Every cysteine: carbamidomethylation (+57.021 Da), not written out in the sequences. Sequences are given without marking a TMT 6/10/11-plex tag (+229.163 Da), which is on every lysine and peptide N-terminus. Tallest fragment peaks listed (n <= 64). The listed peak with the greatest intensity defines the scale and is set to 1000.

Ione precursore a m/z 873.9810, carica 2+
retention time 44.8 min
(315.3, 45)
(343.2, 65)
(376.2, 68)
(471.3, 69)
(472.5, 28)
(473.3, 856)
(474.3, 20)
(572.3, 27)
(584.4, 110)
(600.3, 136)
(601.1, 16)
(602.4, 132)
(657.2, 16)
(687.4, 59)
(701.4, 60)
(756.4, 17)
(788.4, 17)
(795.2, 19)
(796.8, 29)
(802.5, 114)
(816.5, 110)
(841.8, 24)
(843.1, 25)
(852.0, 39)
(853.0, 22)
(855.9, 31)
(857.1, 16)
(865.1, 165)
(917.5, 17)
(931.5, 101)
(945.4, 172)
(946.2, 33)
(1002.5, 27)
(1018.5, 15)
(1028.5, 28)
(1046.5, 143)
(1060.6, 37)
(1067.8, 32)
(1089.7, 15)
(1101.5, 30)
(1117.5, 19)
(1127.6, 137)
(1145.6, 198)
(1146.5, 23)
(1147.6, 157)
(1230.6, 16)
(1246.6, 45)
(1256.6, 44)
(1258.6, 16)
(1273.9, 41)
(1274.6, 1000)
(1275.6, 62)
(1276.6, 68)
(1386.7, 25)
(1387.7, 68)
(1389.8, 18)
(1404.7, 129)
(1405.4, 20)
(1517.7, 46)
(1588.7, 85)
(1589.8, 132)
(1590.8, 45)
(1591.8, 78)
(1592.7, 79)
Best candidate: IQESEETVEPK
Reliability: 99%
Also possible: none
Elemental formula: C70[13C]8H129N15[15N]2O27
Matched intensity: 82%
Bonds covered: 10 of 10
Measured neutral mass: 1745.947 Da
Peak annotations: 376.2 y1, 473.3 y2, 602.4 y3, 701.4 y4, 802.5 y5, 931.5 y6, 1060.6 y7, 1147.6 y8, 1276.6 y9, 1404.7 y10, 343.2 b1, 471.3 b2, 600.3 b3, 687.4 b4, 816.5 b5, 945.4 b6, 1046.5 b7, 1145.6 b8, 1274.6 b9, 584.4 y3-18, 1386.7 y10-18, 1387.7 y10-17, 1028.5 b7-18, 1127.6 b8-18, 1256.6 b9-18, 315.3 a1, 572.3 a3, 1246.6 a9, 865.1 precursor-18^2, 472.5 b2 M+1, 474.3 y2 M+1, 601.1 b3 M+1, 1146.5 b8 M+1, 1275.6 b9 M+1

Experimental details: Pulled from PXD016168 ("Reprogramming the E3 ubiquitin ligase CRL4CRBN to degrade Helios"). Organism: Homo sapiens. Sample conditions: run type: fraction series; strain: Jurkat; material: cells; health: T-cell acute lymphoblastic leukemia cell line; time: 4 hours; tmt channels: vehicle (DMSO) x3, ALV1 1 µM, ALV2 1 µM; fraction: 2. Proteins were cut into peptides with trypsin. Precursors were fragmented using CID; instrument: Orbitrap Fusion Lumos. Expect fragment mass errors of up to 0.5 m/z.